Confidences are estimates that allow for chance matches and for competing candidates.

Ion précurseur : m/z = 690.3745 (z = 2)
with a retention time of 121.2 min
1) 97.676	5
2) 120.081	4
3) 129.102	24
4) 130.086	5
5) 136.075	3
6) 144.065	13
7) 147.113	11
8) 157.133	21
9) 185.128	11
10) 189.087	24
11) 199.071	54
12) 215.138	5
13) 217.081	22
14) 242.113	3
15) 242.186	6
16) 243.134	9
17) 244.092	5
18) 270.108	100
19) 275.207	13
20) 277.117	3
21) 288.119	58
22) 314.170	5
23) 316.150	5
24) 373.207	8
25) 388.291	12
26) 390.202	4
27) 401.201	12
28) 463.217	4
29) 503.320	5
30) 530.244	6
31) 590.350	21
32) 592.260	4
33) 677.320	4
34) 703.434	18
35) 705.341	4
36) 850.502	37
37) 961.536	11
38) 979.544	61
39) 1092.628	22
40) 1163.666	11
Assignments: 120.08 Imm-F, 129.10 y1-H2O, 130.09 y1-NH3, 147.11 y1, 157.13 AI-CO internal, 185.13 AI internal, 189.09 a2, 199.07 b2-H2O, 215.14 IE-CO internal, 217.08 b2, 242.19 LK internal, 243.13 IE internal, 270.11 b3-H2O, 275.21 y2, 277.12 EF internal, 288.12 b3, 314.17 AIE internal, 316.15 LSD internal, 373.21 a4, 388.29 y3, 390.20 IEF internal, 401.20 b4, 463.22 FLSD internal, 503.32 y4, 530.24 b5, 590.35 y5, 677.32 b6, 703.43 y6, 850.50 y7, 961.54 y8-H2O, 979.54 y8, 1092.63 y9, 1163.67 y10
Assignment: DTAIEFLSDLKK (secure)
Modifications: none | Monoisotopic mass: 1378.7344 Da | Precursor error: +0.0 ppm | Bond coverage: 10 of 11 | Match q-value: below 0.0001

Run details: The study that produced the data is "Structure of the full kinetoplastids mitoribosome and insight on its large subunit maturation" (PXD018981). The study's record names Leishmania tarentolae and Trypanosoma cruzi cruzi. Cryo-EM study of mitoribosomes purified from the kinetoplastid parasites Leishmania tarentolae and Trypanosoma cruzi. Proteomics of the purified mitoribosome samples identifies their protein composition. The two species are analysed separately, without a treatment comparison. Proteolysis: trypsin. Mass spectrometer Q Exactive, fragmentation HCD.